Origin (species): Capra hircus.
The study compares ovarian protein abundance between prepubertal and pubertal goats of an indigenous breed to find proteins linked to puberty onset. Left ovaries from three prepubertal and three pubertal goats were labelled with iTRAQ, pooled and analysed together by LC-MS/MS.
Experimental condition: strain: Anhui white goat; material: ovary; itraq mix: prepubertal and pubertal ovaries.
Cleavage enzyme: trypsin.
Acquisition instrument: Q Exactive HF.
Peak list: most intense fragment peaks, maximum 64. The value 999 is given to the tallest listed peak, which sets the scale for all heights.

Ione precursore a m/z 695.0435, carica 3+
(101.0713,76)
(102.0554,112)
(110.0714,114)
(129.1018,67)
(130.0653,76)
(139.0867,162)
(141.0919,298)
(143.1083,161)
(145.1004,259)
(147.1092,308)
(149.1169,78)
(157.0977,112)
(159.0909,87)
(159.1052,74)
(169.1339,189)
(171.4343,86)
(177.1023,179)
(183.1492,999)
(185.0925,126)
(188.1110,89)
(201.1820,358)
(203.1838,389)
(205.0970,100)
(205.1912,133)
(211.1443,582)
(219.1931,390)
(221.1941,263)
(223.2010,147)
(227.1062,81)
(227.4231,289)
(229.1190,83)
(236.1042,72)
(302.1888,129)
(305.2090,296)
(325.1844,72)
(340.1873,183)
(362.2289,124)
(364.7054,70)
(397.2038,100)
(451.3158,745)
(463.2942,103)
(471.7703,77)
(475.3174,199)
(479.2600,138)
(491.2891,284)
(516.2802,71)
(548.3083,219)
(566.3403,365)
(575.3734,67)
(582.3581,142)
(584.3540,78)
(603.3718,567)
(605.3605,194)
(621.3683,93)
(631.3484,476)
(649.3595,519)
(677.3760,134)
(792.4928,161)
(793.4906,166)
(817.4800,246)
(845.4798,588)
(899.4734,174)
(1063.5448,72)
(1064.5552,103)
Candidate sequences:
1) (+304.21)-WGTPVPLEGFEDK(+304.21) - almost certain
Calculated mass: 2082.1247 Da; Precursor error: -7.7 ppm; Explained intensity: 35%; Backbone bonds with an ion: 7 of 12
Matched peaks:
(101.0713,76) [?]
(102.0554,112) [E immonium]
(110.0714,114) [?]
(129.1018,67) [?]
(130.0653,76) [?]
(139.0867,162) [?]
(141.0919,298) [?]
(143.1083,161) [?]
(145.1004,259) [?]
(147.1092,308) [?]
(149.1169,78) [?]
(157.0977,112) [?]
(159.0909,87) [W immonium]
(159.1052,74) [?]
(169.1339,189) [?]
(171.4343,86) [?]
(177.1023,179) [?]
(183.1492,999) [?]
(185.0925,126) [?]
(188.1110,89) [?]
(201.1820,358) [?]
(203.1838,389) [?]
(205.0970,100) [?]
(205.1912,133) [?]
(211.1443,582) [?]
(219.1931,390) [?]
(221.1941,263) [?]
(223.2010,147) [?]
(227.1062,81) [?]
(227.4231,289) [?]
(229.1190,83) [?]
(236.1042,72) [?]
(302.1888,129) [?]
(305.2090,296) [cleaved tag]
(325.1844,72) [?]
(340.1873,183) [int PLE]
(362.2289,124) [?]
(364.7054,70) [?]
(397.2038,100) [int PLEG]
(451.3158,745) [y1]
(463.2942,103) [a1]
(471.7703,77) [?]
(475.3174,199) [?]
(479.2600,138) [?]
(491.2891,284) [b1]
(516.2802,71) [?]
(548.3083,219) [b2]
(566.3403,365) [y2]
(575.3734,67) [?]
(582.3581,142) [?]
(584.3540,78) [?]
(603.3718,567) [?]
(605.3605,194) [?]
(621.3683,93) [a3]
(631.3484,476) [b3-H2O]
(649.3595,519) [b3]
(677.3760,134) [y3-H2O]
(792.4928,161) [?]
(793.4906,166) [?]
(817.4800,246) [a5]
(845.4798,588) [b5]
(899.4734,174) [y5]
(1063.5448,72) [?]
(1064.5552,103) [?]